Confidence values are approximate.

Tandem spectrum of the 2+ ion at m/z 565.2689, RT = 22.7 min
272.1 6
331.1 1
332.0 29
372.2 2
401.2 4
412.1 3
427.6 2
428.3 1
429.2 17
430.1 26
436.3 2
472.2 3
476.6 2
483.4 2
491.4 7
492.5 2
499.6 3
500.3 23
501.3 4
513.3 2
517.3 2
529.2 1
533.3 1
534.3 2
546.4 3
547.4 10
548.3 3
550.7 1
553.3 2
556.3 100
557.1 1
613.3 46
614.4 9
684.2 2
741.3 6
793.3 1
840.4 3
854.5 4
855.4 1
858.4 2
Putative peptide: QM(ox)LGAPDEPR
Estimated probability: 0.99
Cleavages seen: 6 of 9
Peak annotations: {"272.1": "y2", "401.2": "y3", "613.3": "y5", "684.2": "y6", "741.3": "y7", "854.5": "y8", "427.6": "y8++", "858.4": "b8", "429.2": "b4-NH3", "500.3": "b5-NH3", "840.4": "b8-H2O", "556.3": "prec-H2O++", "855.4": "y8 M+1"}

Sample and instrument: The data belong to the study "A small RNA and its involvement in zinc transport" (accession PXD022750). The sample under study is from Haloferax volcanii. Sample details: strain: H66; genotype: wild type; material: cells; extract: cytosolic fraction; medium: Hv-Ca medium with uracil; time: exponential phase (OD650 0.6-0.74). Proteins were proteolysed with trypsin. The peptide ions were fragmented by CID; the mass spectrometer was LTQ Orbitrap Velos. Fragment tolerance: 0.5 m/z.